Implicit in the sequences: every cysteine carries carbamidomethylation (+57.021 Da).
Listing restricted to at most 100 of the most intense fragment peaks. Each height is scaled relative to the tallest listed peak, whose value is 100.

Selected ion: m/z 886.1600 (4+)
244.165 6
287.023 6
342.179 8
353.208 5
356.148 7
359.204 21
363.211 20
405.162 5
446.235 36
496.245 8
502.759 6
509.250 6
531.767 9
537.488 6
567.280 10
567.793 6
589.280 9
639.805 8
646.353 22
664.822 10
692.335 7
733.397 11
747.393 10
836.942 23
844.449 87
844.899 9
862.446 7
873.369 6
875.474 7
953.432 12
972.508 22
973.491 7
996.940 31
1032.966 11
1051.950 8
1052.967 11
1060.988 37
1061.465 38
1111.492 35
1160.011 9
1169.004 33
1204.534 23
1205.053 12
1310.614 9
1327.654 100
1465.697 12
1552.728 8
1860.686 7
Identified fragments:
359.20	y3
446.24	y4
646.35	y6
747.39	y7
844.45	y8
972.51	y9
1327.65	y12
844.90	y15 2+
953.43	y17 2+
996.94	y18 2+
1060.99	y20 2+
1111.49	y21 2+
1169.00	y22 2+
1204.53	y23 2+
875.47	b9
502.76	b10 2+
567.28	b11 2+
1061.47	b31 3+
342.18	y3-NH3
1310.61	y12-NH3
1051.95	y20-H2O 2+
1160.01	y22-H2O 2+
363.21	internal PHK
Proposed sequence: AAPHKAEGLEEADTGASGCHSHPEEQPTSISPSR at M+1
Probability correct: 0.90
PTMs: only the fixed ones
Source protein: Melanophilin (MLPH, Q9BV36)
Location: 236-269
Taxon: Homo sapiens
Order not shown by the fragments: A1-L9, G15-A16, G18-C19, H20-H22, P23-E25, S29-I30, P32-R34

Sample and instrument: The sample material stems from Homo sapiens. Proteins were subjected to digestion with trypsin. For these spectra the fragmentation method was HCD.